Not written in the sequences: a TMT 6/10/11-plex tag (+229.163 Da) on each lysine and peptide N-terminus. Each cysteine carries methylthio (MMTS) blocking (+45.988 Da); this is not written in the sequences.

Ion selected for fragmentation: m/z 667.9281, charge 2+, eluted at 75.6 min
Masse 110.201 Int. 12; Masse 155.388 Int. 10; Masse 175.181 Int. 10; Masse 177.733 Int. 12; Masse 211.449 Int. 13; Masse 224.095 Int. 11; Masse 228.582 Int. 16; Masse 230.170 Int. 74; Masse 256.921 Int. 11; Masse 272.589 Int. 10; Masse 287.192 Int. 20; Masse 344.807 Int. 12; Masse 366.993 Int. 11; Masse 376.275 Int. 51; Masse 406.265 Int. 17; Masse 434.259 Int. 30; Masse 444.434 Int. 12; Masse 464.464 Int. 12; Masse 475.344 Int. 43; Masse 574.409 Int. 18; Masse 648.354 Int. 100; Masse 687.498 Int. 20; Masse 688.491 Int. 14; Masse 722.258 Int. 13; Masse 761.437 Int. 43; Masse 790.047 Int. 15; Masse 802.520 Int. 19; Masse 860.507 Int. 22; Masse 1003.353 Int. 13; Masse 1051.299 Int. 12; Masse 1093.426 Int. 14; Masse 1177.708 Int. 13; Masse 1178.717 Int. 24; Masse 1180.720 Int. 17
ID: GFVDLVVK (0.99)
PTMs: only the fixed ones; Monoisotopic mass: 1333.8375 Da; Cleavages seen: 7 of 7; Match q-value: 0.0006; Source protein: NADH-cytochrome b5 reductase (CYB5R3, G1T705)
Identified fragments:
* 376.28 = y1
* 475.34 = y2
* 574.41 = y3
* 687.50 = y4
* 802.52 = y5
* 287.19 = b1
* 434.26 = b2
* 648.35 = b4
* 761.44 = b5
* 860.51 = b6
* 406.27 = a2
* 230.17 = whole tag

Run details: Sample source (organism): Oryctolagus cuniculus. Sample details: strain: New Zealand White; material: left ventricular myocardium; tmt channels: daunorubicin-treated and saline control, 3 animals each. enzyme=trypsin. Run on Q Exactive, fragmented with HCD.